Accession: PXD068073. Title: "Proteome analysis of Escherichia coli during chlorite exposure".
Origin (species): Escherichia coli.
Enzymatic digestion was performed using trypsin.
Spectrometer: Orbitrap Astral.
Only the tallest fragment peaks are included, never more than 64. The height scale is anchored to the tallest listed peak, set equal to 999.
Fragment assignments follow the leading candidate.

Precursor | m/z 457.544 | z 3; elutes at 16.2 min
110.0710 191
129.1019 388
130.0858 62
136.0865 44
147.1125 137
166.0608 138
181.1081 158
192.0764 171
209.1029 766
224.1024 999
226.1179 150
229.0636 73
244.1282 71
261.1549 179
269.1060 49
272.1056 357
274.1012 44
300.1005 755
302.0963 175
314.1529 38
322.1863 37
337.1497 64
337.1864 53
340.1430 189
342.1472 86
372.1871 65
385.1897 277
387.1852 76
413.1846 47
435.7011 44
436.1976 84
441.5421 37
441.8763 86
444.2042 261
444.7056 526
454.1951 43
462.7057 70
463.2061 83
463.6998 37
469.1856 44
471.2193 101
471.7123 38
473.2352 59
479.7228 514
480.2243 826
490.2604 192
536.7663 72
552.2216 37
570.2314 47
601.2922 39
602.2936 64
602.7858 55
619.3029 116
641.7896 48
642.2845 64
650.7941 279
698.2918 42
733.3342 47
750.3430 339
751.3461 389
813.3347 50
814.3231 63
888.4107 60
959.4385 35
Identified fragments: {"147.1125": "y1 +K", "261.1549": "y2 +N", "490.2604": "y4 +TQ", "619.3029": "y5 +E", "750.3430": "y6 +M", "444.2042": "y7++ +H", "479.7228": "y8++ +A", "300.1005": "b3 +AN(-nh3)M", "413.1846": "b4 +L", "129.1019": "y1-H2O", "130.0858": "y1-NH3", "244.1282": "y2-NH3", "372.1871": "y3-NH3", "473.2352": "y4-NH3", "601.2922": "y5-H2O", "272.1056": "a3", "385.1897": "a4", "322.1863": "LAH internal", "340.1430": "AHM internal", "342.1472": "N(-nh3)ML internal", "469.1856": "AHME internal", "110.0710": "imm(H)"}
Likeliest peptide: AN(-nh3)MLAHMETQNK (fair)
Measured neutral mass: 1369.610 Da